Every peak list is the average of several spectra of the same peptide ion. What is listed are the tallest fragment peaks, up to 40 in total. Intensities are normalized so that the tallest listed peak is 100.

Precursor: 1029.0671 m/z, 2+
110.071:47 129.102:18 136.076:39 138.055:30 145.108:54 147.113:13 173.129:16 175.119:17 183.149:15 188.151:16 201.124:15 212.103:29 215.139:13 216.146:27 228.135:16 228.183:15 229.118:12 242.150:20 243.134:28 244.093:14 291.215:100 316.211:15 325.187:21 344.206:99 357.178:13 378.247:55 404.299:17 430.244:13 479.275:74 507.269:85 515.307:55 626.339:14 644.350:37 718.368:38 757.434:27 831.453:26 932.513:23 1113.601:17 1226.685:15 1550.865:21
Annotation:
m/z 291.215: y1+
m/z 378.247: y2+
m/z 515.307: y3+
m/z 644.350: y4+
m/z 757.434: y5+
m/z 1113.601: y8+
m/z 1226.685: y9+
m/z 1550.865: y12+
m/z 216.146: b1+
m/z 344.206: b2+
m/z 507.269: b3+
m/z 718.368: b5+
m/z 831.453: b6+
m/z 626.339: y4-H2O+
m/z 188.151: a1+
m/z 316.211: a2+
m/z 479.275: a3+
m/z 212.103: internal-PN
m/z 215.139: internal-EI-CO
m/z 228.135: internal-NI
m/z 243.134: internal-EI
m/z 244.093: internal-NE
m/z 325.187: internal-PNI
m/z 357.178: internal-LNE
m/z 110.071: imm. H
m/z 136.076: imm. Y
m/z 145.108: tag ion
Best match: (+144.10)-AQYPNILNEIIEHSK(+144.10) (very high, 99%)
Elemental formula: C87[13C]6H149N23[15N]2O27; Calculated monoisotopic mass: 2056.1197 Da; From protein: Aminopeptidase N (M1AAP, O96935); Protein positions: 908-922; Taxon: Plasmodium falciparum; Order not shown by the fragments: P4-N5, N8-I10

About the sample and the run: Organism(s): Plasmodium falciparum. Fragmentation by HCD.